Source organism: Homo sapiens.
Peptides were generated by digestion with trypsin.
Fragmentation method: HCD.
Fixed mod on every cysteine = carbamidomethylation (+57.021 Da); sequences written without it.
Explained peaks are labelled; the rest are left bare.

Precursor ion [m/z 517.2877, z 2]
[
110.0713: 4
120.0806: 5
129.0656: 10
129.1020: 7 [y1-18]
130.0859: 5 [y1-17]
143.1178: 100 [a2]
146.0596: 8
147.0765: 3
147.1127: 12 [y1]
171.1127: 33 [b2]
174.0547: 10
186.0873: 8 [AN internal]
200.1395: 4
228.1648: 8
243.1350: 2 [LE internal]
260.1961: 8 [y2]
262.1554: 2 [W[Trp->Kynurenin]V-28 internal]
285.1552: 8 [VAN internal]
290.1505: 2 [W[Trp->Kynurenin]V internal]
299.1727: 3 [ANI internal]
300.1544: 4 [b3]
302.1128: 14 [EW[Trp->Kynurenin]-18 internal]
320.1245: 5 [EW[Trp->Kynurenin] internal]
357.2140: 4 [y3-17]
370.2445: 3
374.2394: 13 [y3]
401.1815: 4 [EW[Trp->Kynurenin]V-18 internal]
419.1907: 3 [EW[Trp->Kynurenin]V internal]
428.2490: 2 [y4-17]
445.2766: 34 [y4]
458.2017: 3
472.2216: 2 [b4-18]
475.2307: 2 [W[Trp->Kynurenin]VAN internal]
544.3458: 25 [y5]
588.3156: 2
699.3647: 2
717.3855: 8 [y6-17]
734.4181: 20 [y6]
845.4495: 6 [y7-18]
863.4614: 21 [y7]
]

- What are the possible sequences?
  {"GLEW[Trp->Kynurenin]VANIK": "fairly confident, 90%"}

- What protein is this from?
  Immunoglobulin heavy variable 3-7 (IGHV3-7, P01780), residues 63 to 71.

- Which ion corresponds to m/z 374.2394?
  m/z 374.2394 is labelled y3, which refers to the last 3 residues (NIK), charge 1+.

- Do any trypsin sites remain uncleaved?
  The peptide contains none.

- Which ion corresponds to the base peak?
  m/z 143.1178 is a2: the first 2 residues (GL), charge 1+, minus CO.